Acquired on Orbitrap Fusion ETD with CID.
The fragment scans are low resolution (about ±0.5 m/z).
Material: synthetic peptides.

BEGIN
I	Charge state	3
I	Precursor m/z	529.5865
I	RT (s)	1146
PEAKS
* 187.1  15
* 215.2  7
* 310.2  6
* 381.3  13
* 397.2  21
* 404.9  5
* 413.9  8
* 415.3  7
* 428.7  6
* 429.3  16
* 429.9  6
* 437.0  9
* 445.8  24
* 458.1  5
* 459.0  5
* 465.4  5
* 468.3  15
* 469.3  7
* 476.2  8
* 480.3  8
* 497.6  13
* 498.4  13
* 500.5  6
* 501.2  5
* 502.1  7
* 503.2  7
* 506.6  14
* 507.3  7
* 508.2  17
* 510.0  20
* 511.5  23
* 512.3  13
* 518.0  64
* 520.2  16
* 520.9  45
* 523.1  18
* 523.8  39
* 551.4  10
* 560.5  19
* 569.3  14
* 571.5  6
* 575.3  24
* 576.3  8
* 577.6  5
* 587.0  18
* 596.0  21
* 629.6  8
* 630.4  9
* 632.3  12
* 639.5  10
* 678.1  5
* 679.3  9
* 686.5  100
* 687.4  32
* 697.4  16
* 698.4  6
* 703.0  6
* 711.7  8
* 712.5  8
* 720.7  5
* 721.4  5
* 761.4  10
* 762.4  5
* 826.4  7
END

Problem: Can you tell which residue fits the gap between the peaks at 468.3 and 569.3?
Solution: Subtraction gives 101.0, which matches the residue mass of threonine (T) (101.0).

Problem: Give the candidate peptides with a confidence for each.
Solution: RSMTVGEEQTASYK [99%]

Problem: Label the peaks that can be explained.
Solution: 310.2 -> y2 | 397.2 -> y3 | 468.3 -> y4 | 569.3 -> y5 | 697.4 -> y6 | 826.4 -> y7 | 413.9 -> y7++ | 506.6 -> y9++ | 476.2 -> b4 | 575.3 -> b5 | 632.3 -> b6 | 761.4 -> b7 | 381.3 -> b7++ | 445.8 -> b8++ | 510.0 -> b9++ | 560.5 -> b10++ | 596.0 -> b11++ | 639.5 -> b12++ | 458.1 -> b4-H2O | 630.4 -> b12-H2O++ | 551.4 -> b10-H2O++ or y5-H2O | 523.8 -> precursor-H2O+++ | 576.3 -> b5 isotope | 698.4 -> y6 isotope | 762.4 -> b7 isotope